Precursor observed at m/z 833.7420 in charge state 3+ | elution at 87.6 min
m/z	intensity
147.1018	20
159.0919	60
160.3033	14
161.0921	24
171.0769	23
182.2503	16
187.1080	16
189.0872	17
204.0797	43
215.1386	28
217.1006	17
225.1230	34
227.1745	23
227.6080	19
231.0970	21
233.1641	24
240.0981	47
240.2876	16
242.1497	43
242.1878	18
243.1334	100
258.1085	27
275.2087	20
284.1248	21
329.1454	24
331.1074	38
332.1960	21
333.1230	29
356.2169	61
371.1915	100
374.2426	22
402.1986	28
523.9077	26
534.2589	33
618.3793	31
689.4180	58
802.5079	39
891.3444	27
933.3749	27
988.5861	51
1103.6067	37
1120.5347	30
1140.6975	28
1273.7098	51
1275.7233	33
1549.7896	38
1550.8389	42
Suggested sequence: STC(cam)ATSGDGLFEGLDWLATEIKK
ID confidence: strong, 90%
Calculated monoisotopic mass: 2498.1999 Da | Taxon: Madurella mycetomatis | Precursor neutral mass: 2498.204 Da | Specificity: one end was not made by the enzyme | Stretches of unproven order: S1-T2, C3-E12, G13-L14, T19-I21
Matched peaks: 275.2087 -> y2; 618.3793 -> y5; 689.4180 -> y6; 802.5079 -> y7; 988.5861 -> y8; 1103.6067 -> y9; 1273.7098 -> y11; 189.0872 -> b2; 171.0769 -> b2-H2O; 331.1074 -> b3-H2O; 161.0921 -> a2; 333.1230 -> int(TC(cam)A); 159.0919 -> imm W

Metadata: organism=Madurella mycetomatis. Enzyme used for proteolysis: trypsin. These are HCD spectra acquired on Q Exactive.